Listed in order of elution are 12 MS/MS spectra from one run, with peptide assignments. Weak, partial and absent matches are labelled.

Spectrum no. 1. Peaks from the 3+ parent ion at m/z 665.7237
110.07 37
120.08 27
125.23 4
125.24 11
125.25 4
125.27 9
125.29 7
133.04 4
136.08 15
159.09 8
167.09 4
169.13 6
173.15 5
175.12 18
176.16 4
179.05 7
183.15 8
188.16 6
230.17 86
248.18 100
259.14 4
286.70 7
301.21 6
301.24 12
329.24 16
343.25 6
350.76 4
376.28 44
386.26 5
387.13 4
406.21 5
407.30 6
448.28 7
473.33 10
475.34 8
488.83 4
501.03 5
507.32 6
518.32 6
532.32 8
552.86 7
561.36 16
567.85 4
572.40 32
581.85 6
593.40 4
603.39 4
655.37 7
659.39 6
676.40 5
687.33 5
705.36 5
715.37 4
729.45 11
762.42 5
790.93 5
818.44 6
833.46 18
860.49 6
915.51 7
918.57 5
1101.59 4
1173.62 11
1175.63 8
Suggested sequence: [+229.1629]-VPEC[+57.0215]LYTLGSLK[+229.1629]R at M+1
Match probability: 25%
Precursor neutral mass: 1994.149 Da (M+1 peak)
Fragment matches: 175.12 y1 | 833.46 y12(2+) | 329.24 b1 | 715.37 b4 | 386.26 y5-H2O(2+) | 301.24 a1 | 659.39 precursor-H2O(3+) | 133.04 imm C(cam) | 136.08 imm Y | 230.17 whole tag

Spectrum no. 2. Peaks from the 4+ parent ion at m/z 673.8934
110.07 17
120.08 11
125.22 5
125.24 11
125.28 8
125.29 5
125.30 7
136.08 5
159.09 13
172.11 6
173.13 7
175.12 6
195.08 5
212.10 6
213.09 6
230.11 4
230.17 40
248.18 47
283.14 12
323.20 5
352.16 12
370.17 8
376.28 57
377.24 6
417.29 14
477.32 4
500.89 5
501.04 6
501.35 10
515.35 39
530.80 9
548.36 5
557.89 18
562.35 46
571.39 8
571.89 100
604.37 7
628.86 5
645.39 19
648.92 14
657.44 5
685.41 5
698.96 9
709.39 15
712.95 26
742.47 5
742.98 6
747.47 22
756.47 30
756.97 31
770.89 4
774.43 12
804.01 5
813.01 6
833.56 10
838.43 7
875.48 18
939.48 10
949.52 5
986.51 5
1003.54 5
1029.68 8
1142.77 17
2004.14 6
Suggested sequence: [+229.1629]-FVK[+229.1629]PVLPGQSLQTEM[+15.9949]WK[+229.1629] at M+1
Match probability: 99%
Calculated mass: 2690.5438 Da
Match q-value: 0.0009
Precursor neutral mass: 2691.544 Da (M+1 peak)
Fragment matches: 376.28 y1 | 562.35 y2 | 709.39 y3 | 838.43 y4 | 939.48 y5 | 377.24 b1 | 833.56 b3 | 417.29 b3(2+) | 1029.68 b5 | 515.35 b5(2+) | 1142.77 b6 | 571.89 b6(2+) | 648.92 b8(2+) | 712.95 b9(2+) | 756.47 b10(2+) | 813.01 b11(2+) | 645.39 y3-CH4SO | 774.43 y4-CH4SO | 875.48 y5-CH4SO | 1003.54 y6-CH4SO | 747.47 b10-H2O(2+) | 804.01 b11-H2O(2+) | 212.10 internal-QT-H2O | 230.11 internal-QT | 283.14 internal-PGQ | 370.17 internal-PGQS | 120.08 imm F | 159.09 imm W | 230.17 whole tag | 756.97 b10(2+) 13C

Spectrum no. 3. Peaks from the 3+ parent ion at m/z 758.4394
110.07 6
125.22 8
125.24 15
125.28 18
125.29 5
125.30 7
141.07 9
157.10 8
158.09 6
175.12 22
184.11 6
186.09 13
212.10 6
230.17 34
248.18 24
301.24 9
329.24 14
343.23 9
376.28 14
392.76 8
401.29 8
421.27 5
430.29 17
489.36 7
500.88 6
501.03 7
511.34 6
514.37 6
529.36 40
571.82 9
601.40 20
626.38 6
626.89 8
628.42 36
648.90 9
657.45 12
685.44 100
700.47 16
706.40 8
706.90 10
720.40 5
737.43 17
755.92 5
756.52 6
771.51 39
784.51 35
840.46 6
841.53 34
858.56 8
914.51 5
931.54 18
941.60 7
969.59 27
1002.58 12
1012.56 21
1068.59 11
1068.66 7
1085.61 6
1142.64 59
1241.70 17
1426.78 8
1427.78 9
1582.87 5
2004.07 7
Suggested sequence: [+229.1629]-VTVVGVGQVGMAC[+57.0215]AISILLR at M+1
Match probability: 99%
Calculated mass: 2271.3010 Da
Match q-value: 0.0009
Precursor neutral mass: 2272.296 Da (M+1 peak)
Fragment matches: 175.12 y1 | 401.29 y3 | 514.37 y4 | 601.40 y5 | 329.24 b1 | 430.29 b2 | 529.36 b3 | 628.42 b4 | 685.44 b5 | 784.51 b6 | 841.53 b7 | 969.59 b8 | 1068.66 b9 | 158.09 y1-NH3 | 511.34 b3-H2O | 301.24 a1 | 657.45 a5 | 756.52 a6 | 941.60 a8 | 157.10 internal-VG | 186.09 internal-GQ | 230.17 whole tag

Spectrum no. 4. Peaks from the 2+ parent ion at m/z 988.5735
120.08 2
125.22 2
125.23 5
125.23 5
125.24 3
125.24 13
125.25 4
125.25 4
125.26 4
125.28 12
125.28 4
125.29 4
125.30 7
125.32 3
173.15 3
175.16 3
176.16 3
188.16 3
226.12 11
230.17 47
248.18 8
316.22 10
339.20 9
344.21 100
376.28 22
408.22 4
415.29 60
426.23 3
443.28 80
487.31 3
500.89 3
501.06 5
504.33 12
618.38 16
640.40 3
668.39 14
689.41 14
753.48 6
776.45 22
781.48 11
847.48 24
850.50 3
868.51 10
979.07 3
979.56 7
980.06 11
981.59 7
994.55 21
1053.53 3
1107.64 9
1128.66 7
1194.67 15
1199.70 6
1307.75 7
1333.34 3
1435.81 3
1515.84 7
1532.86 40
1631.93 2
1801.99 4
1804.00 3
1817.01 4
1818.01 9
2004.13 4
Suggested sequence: [+229.1629]-NVPQLSLFASANQK[+229.1629] at M+1
Match probability: 99%
Calculated mass: 1974.1304 Da
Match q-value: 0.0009
Precursor neutral mass: 1975.132 Da (M+1 peak)
Fragment matches: 376.28 y1 | 504.33 y2 | 618.38 y3 | 689.41 y4 | 776.45 y5 | 847.48 y6 | 994.55 y7 | 1107.64 y8 | 1194.67 y9 | 1307.75 y10 | 1435.81 y11 | 1532.86 y12 | 1631.93 y13 | 344.21 b1 | 443.28 b2 | 668.39 b4 | 781.48 b5 | 868.51 b6 | 981.59 b7 | 1128.66 b8 | 1199.70 b9 | 487.31 y2-NH3 | 1515.84 y12-NH3 | 850.50 b6-H2O | 316.22 a1 | 415.29 a2 | 640.40 a4 | 753.48 a5 | 979.07 precursor-H2O(2+) | 979.56 precursor-NH3(2+) | 226.12 internal-PQ | 339.20 internal-PQL | 426.23 internal-PQLS | 120.08 imm F | 230.17 whole tag | 980.06 precursor-NH3(2+) 13C

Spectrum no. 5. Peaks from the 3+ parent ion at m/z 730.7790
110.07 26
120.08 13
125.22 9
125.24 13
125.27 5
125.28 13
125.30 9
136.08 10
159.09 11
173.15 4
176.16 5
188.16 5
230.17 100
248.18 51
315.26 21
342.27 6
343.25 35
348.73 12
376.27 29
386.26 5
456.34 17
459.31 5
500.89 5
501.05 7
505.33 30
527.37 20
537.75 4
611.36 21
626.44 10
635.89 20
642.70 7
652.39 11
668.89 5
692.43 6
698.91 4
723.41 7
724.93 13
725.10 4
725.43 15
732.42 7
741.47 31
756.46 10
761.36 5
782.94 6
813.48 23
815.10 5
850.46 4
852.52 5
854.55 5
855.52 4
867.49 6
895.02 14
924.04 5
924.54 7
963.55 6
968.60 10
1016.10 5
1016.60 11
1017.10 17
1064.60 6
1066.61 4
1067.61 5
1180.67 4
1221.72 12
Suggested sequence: [+229.1629]-IIAVDLNPDK[+229.1629]FEK[+229.1629] at M+1
Match probability: 99%
Calculated mass: 2188.3076 Da
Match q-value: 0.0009
Precursor neutral mass: 2189.315 Da (M+1 peak)
Fragment matches: 376.27 y1 | 652.39 y3 | 1221.72 y6 | 611.36 y6(2+) | 724.93 y8(2+) | 867.49 y11(2+) | 924.04 y12(2+) | 343.25 b1 | 456.34 b2 | 527.37 b3 | 626.44 b4 | 741.47 b5 | 854.55 b6 | 968.60 b7 | 1180.67 b9 | 315.26 a1 | 120.08 imm F | 230.17 whole tag | 725.43 y8(2+) 13C | 924.54 y12(2+) 13C

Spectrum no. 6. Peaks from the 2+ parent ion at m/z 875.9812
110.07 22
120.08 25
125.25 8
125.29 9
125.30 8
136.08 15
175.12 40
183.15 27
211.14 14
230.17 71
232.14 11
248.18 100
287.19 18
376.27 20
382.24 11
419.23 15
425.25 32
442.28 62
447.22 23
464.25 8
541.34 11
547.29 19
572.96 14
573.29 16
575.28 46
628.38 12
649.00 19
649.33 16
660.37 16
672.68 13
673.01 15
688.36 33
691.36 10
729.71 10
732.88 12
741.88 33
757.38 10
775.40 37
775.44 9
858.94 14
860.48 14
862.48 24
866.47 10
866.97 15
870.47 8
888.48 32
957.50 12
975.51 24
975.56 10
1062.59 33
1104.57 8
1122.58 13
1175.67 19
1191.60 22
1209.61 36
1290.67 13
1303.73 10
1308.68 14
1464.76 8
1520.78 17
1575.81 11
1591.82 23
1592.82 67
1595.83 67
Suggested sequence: [+229.1629]-GC[+57.0215]QLSLSFSVPIGR at M+1
Match probability: 99%
Calculated mass: 1748.9446 Da
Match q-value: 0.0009
Precursor neutral mass: 1749.948 Da (M+1 peak)
Fragment matches: 175.12 y1 | 232.14 y2 | 442.28 y4 | 541.34 y5 | 628.38 y6 | 775.44 y7 | 862.48 y8 | 975.56 y9 | 1062.59 y10 | 1175.67 y11 | 1303.73 y12 | 287.19 b1 | 447.22 b2 | 575.28 b3 | 688.36 b4 | 775.40 b5 | 888.48 b6 | 975.51 b7 | 1122.58 b8 | 1209.61 b9 | 1308.68 b10 | 425.25 y4-NH3 | 757.38 b5-H2O | 870.47 b6-H2O | 957.50 b7-H2O | 1104.57 b8-H2O | 1191.60 b9-H2O | 1290.67 b10-H2O | 419.23 a2 | 547.29 a3 | 660.37 a4 | 860.48 a6 | 866.47 precursor-H2O(2+) | 866.97 precursor-NH3(2+) | 183.15 internal-PI-CO | 211.14 internal-PI | 120.08 imm F | 230.17 whole tag

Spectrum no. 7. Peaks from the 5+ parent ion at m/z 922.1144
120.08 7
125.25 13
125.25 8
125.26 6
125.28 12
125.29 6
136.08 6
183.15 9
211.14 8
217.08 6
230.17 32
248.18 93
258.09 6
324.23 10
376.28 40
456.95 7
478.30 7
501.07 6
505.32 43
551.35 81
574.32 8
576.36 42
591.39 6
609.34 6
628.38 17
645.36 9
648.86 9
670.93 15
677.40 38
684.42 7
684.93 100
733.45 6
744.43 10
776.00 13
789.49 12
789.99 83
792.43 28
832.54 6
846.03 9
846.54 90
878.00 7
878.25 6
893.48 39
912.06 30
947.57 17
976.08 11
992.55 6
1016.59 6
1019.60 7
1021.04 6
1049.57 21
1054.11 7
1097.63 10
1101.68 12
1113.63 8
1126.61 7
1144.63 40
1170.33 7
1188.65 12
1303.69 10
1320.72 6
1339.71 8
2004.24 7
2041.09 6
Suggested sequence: [+229.1629]-MNVAVK[+229.1629]PGLPILMAGSSSPC[+57.0215]VM[+15.9949]LSVSAIGVTDTAEK[+229.1629]NR at M+2
Match probability: 85%
Calculated mass: 4603.4818 Da
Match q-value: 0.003
Precursor neutral mass: 4605.536 Da (M+2 peak)
Fragment matches: 1320.72 y34(3+) | 574.32 b3 | 645.36 b4 | 744.43 b5 | 1101.68 b6 | 551.35 b6(2+) | 628.38 b8(2+) | 684.93 b9(2+) | 733.45 b10(2+) | 789.99 b11(2+) | 846.54 b12(2+) | 912.06 b13(2+) | 947.57 b14(2+) | 976.08 b15(2+) | 1019.60 b16(2+) | 1054.11 b17-H2O(2+) | 1097.63 b18-H2O(2+) | 183.15 internal-LP-CO | 211.14 internal-LP | 217.08 internal-TD | 258.09 internal-PC[+57.0215] | 324.23 internal-LPI | 478.30 internal-PGLPI | 591.39 internal-PGLPIL | 230.17 whole tag

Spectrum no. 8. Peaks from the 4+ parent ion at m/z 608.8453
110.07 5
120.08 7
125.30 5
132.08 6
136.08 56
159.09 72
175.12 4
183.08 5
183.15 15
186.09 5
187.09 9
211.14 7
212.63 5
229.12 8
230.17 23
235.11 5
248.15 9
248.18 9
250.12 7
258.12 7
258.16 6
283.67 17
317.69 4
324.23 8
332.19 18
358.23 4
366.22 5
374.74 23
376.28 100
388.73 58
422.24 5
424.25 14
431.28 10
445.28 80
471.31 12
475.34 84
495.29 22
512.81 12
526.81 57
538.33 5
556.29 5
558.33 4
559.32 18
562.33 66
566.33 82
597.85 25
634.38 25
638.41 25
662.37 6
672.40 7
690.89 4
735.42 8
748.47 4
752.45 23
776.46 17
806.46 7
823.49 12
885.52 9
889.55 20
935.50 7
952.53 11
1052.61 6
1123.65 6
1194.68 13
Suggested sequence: [+229.1629]-GHAAPILYAAWVEANYVK[+229.1629] at M+1
Match probability: 99%
Calculated mass: 2430.3465 Da
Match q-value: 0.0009
Precursor neutral mass: 2431.352 Da (M+1 peak)
Fragment matches: 376.28 y1 | 475.34 y2 | 638.41 y3 | 752.45 y4 | 823.49 y5 | 952.53 y6 | 424.25 b2 | 212.63 b2(2+) | 495.29 b3 | 248.15 b3(2+) | 566.33 b4 | 283.67 b4(2+) | 332.19 b5(2+) | 776.46 b6 | 388.73 b6(2+) | 889.55 b7 | 445.28 b7(2+) | 1052.61 b8 | 526.81 b8(2+) | 1123.65 b9 | 562.33 b9(2+) | 1194.68 b10 | 597.85 b10(2+) | 690.89 b11(2+) | 735.42 y4-NH3 | 806.46 y5-NH3 | 935.50 y6-NH3 | 538.33 a4 | 748.47 a6 | 183.15 internal-PI-CO | 186.09 internal-AN | 211.14 internal-PI | 229.12 internal-VE | 235.11 internal-YA | 258.12 internal-AW | 324.23 internal-PIL | 558.33 internal-PILYA | 110.07 imm H | 136.08 imm Y | 159.09 imm W | 230.17 whole tag

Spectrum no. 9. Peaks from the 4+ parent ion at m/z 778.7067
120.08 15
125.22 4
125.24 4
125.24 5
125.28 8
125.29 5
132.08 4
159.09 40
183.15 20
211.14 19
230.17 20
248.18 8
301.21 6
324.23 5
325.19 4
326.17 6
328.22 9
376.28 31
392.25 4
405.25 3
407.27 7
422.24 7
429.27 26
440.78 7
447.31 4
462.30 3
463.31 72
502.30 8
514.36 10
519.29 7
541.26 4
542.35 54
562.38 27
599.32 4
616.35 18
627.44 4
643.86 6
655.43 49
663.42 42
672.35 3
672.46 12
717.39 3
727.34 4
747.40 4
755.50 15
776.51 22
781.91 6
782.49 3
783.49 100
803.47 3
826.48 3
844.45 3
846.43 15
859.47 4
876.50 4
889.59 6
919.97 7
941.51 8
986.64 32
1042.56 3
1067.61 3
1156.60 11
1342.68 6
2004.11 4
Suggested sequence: [+229.1629]-AQLLQPPPPINPLDTNWPLLTVSK[+229.1629] at M+1
Match probability: 98%
Calculated mass: 3109.7945 Da
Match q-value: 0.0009
Precursor neutral mass: 3110.798 Da (M+1 peak)
Fragment matches: 376.28 y1 | 463.31 y2 | 562.38 y3 | 663.42 y4 | 776.51 y5 | 889.59 y6 | 986.64 y7 | 1067.61 y17(2+) | 301.21 b1 | 429.27 b2 | 542.35 b3 | 655.43 b4 | 783.49 b5 | 514.36 a3 | 627.44 a4 | 755.50 a5 | 183.15 internal-PI-CO | 211.14 internal-PI | 324.23 internal-PLL | 325.19 internal-PIN | 326.17 internal-PLD | 328.22 internal-LLT | 405.25 internal-PPPI | 422.24 internal-PPIN | 502.30 internal-PPPPI | 519.29 internal-PPPIN | 541.26 internal-PLDTN | 616.35 internal-PPPPIN | 727.34 internal-PLDTNW | 159.09 imm W | 230.17 whole tag

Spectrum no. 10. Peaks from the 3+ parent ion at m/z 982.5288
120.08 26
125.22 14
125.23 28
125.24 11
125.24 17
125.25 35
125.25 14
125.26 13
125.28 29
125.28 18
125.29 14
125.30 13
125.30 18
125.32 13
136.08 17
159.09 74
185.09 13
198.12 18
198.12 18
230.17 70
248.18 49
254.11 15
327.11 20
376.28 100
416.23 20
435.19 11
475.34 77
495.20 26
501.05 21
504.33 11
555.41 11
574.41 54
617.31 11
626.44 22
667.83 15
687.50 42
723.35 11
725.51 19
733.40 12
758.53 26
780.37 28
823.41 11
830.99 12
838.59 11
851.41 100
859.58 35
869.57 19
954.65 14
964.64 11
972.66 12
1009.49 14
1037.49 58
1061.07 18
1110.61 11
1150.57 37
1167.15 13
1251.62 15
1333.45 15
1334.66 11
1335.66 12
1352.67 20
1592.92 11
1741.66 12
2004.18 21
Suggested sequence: [+229.1629]-ADGSYGAWITTPSSYWLTALVVK[+229.1629] at M+1
Match probability: 90%
Calculated mass: 2943.5788 Da
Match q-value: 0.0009
Precursor neutral mass: 2944.565 Da (M+1 peak)
Fragment matches: 376.28 y1 | 475.34 y2 | 574.41 y3 | 687.50 y4 | 758.53 y5 | 859.58 y6 | 972.66 y7 | 1592.92 y12 | 416.23 b2 | 723.35 b5 | 780.37 b6 | 851.41 b7 | 1037.49 b8 | 1150.57 b9 | 1251.62 b10 | 1352.67 b11 | 954.65 y7-H2O | 1334.66 b11-H2O | 823.41 a7 | 1009.49 a8 | 185.09 internal-PS | 435.19 internal-PSSY | 136.08 imm Y | 159.09 imm W | 230.17 whole tag | 1335.66 b11-H2O 13C

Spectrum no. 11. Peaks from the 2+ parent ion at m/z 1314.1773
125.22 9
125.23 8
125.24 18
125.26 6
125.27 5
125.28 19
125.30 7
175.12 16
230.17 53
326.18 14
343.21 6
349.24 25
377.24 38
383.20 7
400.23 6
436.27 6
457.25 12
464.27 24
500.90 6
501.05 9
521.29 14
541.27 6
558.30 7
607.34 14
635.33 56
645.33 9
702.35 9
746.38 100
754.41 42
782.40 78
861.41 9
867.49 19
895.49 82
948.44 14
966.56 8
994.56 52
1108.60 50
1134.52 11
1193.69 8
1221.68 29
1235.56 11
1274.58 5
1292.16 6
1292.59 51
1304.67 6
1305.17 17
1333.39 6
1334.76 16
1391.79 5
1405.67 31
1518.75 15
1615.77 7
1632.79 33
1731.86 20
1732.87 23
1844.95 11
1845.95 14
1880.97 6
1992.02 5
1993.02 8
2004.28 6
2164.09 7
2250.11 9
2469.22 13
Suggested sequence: [+229.1629]-FSGNFLVNLLGTWSDTSTGGPAR at M+1
Match probability: 99%
Calculated mass: 2625.3390 Da
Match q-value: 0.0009
Precursor neutral mass: 2626.340 Da (M+1 peak)
Fragment matches: 175.12 y1 | 343.21 y3 | 400.23 y4 | 457.25 y5 | 558.30 y6 | 645.33 y7 | 746.38 y8 | 861.41 y9 | 948.44 y10 | 1134.52 y11 | 1235.56 y12 | 1292.59 y13 | 1405.67 y14 | 1518.75 y15 | 1632.79 y16 | 1731.86 y17 | 1844.95 y18 | 1992.02 y19 | 2250.11 y22 | 377.24 b1 | 464.27 b2 | 521.29 b3 | 635.33 b4 | 782.40 b5 | 895.49 b6 | 994.56 b7 | 1108.60 b8 | 1221.68 b9 | 1334.76 b10 | 1391.79 b11 | 1880.97 b15 | 326.18 y3-NH3 | 383.20 y4-NH3 | 541.27 y6-NH3 | 1274.58 y13-H2O | 1615.77 y16-NH3 | 349.24 a1 | 436.27 a2 | 607.34 a4 | 754.41 a5 | 867.49 a6 | 966.56 a7 | 1193.69 a9 | 1304.67 precursor-H2O(2+) | 1305.17 precursor-NH3(2+) | 230.17 whole tag | 1732.87 y17 13C | 1845.95 y18 13C | 1993.02 y19 13C

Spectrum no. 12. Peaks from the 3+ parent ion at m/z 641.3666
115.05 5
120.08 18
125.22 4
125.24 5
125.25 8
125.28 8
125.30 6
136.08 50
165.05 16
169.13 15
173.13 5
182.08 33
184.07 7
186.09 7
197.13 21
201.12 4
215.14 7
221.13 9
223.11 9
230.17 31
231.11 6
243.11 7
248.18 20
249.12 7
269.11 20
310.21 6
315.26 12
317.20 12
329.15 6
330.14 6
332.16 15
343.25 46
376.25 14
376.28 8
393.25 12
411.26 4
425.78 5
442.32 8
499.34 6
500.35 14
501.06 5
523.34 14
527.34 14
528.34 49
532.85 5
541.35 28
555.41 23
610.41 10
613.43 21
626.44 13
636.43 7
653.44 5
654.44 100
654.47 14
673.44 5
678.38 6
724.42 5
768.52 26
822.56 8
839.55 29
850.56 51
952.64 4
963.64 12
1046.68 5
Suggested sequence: [+229.1629]-IPTLPVITFTVGGQSY
Match probability: 90%
Calculated mass: 1921.0764 Da
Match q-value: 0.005
Precursor neutral mass: 1921.078 Da
Peptide ends: one end was not made by the enzyme
Fragment matches: 182.08 y1 | 269.11 y2 | 343.25 b1 | 541.35 b3 | 654.44 b4 | 850.56 b6 | 963.64 b7 | 523.34 b3-H2O | 636.43 b4-H2O | 1046.68 b8-H2O | 315.26 a1 | 626.44 a4 | 822.56 a6 | 115.05 internal-GG | 169.13 internal-PV-CO | 173.13 internal-TV-CO | 186.09 internal-GQ | 197.13 internal-PV | 201.12 internal-TV | 215.14 internal-TL | 221.13 internal-TF-CO | 231.11 internal-TF-H2O | 243.11 internal-GGQ | 249.12 internal-TF | 310.21 internal-LPV | 330.14 internal-GGQS | 411.26 internal-TLPV | 120.08 imm F | 136.08 imm Y | 230.17 whole tag

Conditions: Sampled organism(s): Gadus morhua. Sample conditions: material: liver. Protease used: trypsin. Acquisition: HCD on Q Exactive.